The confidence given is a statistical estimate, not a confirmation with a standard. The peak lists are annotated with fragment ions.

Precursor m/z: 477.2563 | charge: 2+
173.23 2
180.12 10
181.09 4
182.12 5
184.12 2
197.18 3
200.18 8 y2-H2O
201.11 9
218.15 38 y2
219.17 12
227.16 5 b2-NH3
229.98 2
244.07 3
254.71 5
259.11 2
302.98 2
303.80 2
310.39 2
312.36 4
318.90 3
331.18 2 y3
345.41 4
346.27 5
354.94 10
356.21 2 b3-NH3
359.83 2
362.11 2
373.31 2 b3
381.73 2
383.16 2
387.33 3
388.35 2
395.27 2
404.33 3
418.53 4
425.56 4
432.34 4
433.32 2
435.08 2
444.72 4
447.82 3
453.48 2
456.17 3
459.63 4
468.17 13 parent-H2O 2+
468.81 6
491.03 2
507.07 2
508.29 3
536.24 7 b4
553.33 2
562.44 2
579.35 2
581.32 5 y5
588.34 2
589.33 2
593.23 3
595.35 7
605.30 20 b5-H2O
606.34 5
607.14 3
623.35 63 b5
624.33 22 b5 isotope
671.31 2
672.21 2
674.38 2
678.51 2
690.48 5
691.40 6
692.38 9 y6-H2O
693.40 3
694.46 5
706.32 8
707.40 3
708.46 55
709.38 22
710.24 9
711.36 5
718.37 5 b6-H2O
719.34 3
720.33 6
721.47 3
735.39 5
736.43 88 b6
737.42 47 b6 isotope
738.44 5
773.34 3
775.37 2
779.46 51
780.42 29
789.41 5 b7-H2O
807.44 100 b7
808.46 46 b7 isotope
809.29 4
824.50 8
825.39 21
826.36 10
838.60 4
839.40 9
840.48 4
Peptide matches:
1. SREYSLAK (confident, 99%)
Modified residues: none
Calculated monoisotopic mass: 952.4978 Da
Precursor mass error: +0.3 ppm
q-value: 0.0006

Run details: Sample details: organism: enrichment culture (Acetobacterium wieringae and Comamonas sp.); material: cells; medium: H2/bicarbonate minimal medium; treatment: isoprene; time: 10 days. Proteolysis was carried out with trypsin. MS instrument: Orbitrap Fusion Lumos | fragmentation: HCD. Low-resolution MS/MS; allow 0.5 m/z on fragment masses.